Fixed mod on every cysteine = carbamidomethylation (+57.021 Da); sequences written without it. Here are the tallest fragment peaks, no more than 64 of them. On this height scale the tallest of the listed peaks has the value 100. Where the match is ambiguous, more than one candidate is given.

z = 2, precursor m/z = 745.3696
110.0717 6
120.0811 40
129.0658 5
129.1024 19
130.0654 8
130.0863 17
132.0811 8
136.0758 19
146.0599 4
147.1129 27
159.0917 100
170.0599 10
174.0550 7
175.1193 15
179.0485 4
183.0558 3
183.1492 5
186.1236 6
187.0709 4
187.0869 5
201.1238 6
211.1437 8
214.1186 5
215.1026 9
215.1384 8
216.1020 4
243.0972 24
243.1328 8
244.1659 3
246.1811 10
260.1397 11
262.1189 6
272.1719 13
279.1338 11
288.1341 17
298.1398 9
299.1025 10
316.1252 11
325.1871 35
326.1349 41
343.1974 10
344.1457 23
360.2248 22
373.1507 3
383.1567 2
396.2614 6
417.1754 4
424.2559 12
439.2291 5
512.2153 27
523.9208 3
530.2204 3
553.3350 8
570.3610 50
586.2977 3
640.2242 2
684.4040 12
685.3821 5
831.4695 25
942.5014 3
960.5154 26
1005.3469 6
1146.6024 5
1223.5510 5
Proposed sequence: [Formyl]-DVTWEFNPLNVK [fairly confident, 85%]
Formula: C69H100N16O21 | Theoretical neutral mass: 1488.7249 Da | Precursor mass error: -0.2 ppm | Backbone bonds with an ion: 9 of 11 | Protein match: H(+)-transporting two-sector ATPase (LOC118267501, A0A9R0D243) | Residues: 130-141 | Species: Spodoptera frugiperda | Neutral mass: 1488.725 Da
What each peak is: 120.0811: immonium F, 129.1024: y1-H2O, 130.0863: y1-NH3, 147.1129: y1, 159.0917: immonium W, 183.1492: int(PL-CO), 186.1236: int(NV-CO), 201.1238: int(VT), 211.1437: int(PL), 214.1186: int(NV), 215.1026: a2, 243.0972: b2, 246.1811: y2, 260.1397: int(TW-CO), 262.1189: int(FN), 288.1341: int(TW), 325.1871: int(NPL), 326.1349: b3-H2O, 343.1974: y3-NH3, 344.1457: b3, 360.2248: y3, 417.1754: int(TWE), 424.2559: int(PLNV), 439.2291: int(NPLN), 512.2153: b4-H2O, 530.2204: b4, 553.3350: y5-NH3, 570.3610: y5, 684.4040: y6, 831.4695: y7, 942.5014: y8-H2O, 960.5154: y8, 1146.6024: y9

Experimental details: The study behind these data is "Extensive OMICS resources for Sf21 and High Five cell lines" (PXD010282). The study's record names Spodoptera frugiperda and Trichoplusia ni. The sample: strain: Sf21; material: cells; extract: tryptic peptides, high pH reversed-phase prefractionated; method: MaxQuant Andromeda peak list, HCD FTMS. Peptides were generated by digestion with trypsin. The peak lists were processed by MaxQuant, which moves fragments of known charge to their 1+ m/z.